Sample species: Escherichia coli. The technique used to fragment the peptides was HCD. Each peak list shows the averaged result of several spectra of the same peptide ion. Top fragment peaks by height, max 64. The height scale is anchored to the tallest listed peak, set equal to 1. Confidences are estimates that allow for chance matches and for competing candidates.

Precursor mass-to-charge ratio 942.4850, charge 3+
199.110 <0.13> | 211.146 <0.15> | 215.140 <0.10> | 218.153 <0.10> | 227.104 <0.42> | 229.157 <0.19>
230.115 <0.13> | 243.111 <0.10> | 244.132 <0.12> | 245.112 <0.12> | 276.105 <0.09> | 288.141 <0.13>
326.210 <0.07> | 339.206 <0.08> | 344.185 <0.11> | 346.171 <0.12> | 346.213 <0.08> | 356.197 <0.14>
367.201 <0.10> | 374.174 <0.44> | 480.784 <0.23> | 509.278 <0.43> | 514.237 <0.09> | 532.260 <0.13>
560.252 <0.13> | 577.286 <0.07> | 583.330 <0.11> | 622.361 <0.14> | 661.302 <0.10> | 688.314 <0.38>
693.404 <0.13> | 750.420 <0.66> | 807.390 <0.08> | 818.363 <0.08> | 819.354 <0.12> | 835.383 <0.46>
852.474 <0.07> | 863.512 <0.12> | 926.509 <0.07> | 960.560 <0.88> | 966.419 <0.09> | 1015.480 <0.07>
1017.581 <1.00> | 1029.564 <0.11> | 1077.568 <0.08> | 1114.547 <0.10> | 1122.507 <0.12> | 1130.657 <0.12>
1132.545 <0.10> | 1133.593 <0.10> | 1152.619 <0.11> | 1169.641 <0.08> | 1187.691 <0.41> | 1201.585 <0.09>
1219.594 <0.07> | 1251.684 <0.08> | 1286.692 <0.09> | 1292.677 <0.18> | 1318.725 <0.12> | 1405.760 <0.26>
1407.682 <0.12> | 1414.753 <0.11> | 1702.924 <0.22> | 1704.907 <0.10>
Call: LM[+15.9949]P[+28.0313]EFWQFPTVSMGLGPIGAIYQAK, probability 70% or LMP[+28.0313]EFW[+15.9949]QFPTVSMGLGPIGAIYQAK, probability 25%
Fragment ions for the leading candidate:
m/z 199.110: internal-PT
m/z 211.146: internal-PI
m/z 218.153: y2
m/z 276.105: internal-SMG
m/z 339.206: internal-PIGA
m/z 346.213: y3
m/z 367.201: y7-NH3^2+
m/z 480.784: y9^2+
m/z 509.278: y4
m/z 622.361: y5
m/z 693.404: y6
m/z 750.420: y7
m/z 863.512: y8
m/z 960.560: y9
m/z 1017.581: y10
m/z 1130.657: y11
m/z 1187.691: y12
m/z 1318.725: y13
m/z 1405.760: y14
m/z 1702.924: y17